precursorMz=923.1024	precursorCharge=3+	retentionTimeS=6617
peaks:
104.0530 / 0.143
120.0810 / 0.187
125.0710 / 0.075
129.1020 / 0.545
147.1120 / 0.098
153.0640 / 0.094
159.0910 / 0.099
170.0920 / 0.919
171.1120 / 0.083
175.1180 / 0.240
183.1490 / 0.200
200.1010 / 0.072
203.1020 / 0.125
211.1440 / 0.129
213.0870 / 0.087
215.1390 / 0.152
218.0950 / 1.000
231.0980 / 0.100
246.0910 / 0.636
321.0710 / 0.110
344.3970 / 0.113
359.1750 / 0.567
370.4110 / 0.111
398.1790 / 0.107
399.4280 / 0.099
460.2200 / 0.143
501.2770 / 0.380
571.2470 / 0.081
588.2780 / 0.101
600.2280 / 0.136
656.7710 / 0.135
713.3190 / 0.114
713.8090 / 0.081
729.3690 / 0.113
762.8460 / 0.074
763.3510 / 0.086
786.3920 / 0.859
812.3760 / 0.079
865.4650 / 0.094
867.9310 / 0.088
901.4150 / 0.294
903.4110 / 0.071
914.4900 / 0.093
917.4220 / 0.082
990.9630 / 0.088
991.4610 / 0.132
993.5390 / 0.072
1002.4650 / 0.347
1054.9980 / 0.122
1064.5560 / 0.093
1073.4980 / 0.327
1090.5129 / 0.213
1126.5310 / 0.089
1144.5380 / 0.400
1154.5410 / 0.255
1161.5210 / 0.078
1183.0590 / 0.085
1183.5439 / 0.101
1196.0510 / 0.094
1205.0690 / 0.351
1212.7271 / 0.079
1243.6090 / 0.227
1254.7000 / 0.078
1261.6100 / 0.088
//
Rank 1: unassigned

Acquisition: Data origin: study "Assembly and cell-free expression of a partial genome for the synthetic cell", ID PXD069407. A multicistronic plasmid carrying several genes relevant to a synthetic cell, forming a partial minimal genome, was expressed in the recombinant PURE cell-free system. Digestion enzyme: trypsin. Tandem mass spectra were obtained on Q Exactive.